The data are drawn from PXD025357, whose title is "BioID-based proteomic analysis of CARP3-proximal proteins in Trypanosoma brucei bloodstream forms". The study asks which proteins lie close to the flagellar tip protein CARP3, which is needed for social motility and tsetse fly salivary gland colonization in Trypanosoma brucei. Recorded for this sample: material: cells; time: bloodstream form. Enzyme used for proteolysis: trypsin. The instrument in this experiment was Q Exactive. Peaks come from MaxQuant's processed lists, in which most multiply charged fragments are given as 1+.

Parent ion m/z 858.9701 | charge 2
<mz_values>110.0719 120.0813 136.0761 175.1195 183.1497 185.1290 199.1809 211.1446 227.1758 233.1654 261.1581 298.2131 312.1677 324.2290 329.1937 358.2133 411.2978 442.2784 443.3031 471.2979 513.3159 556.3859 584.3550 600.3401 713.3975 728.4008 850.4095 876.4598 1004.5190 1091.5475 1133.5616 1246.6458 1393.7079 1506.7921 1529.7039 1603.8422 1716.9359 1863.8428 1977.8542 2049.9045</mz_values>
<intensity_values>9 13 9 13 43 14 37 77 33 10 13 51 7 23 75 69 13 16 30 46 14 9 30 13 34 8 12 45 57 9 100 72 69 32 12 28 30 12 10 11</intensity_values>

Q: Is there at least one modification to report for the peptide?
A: Negative.

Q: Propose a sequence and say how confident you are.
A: IPLFIEQYEAALPGR 0.99

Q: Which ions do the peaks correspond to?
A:
ion	m/z
imm F	120.0813
imm Y	136.0761
y1	175.1195
a2	183.1497
int. AL	185.1290
b2	211.1446
int. LF-CO	233.1654
int. LF	261.1581
y3-NH3	312.1677
b3	324.2290
y3	329.1937
int. PLF	358.2133
y4	442.2784
a4	443.3031
b4	471.2979
y5	513.3159
y6	584.3550
int. PLFIE	600.3401
y7	713.3975
int. PLFIEQ	728.4008
y8	876.4598
y9	1004.5190
y10	1133.5616
y11	1246.6458
y12	1393.7079
y13	1506.7921
y14	1603.8422
p	1716.9359

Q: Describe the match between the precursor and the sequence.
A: The theoretical m/z is 858.9696, which gives an error of +0.6 ppm.

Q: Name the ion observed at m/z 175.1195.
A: The signal at m/z 175.1195 corresponds to y1, namely the last residue (R), charge 1+.

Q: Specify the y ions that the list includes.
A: y1, y3, y4, y5, y6, y7, y8, y9, y10, y11, y12, y13 and y14.

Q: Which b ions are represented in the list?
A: b2, b3 and b4.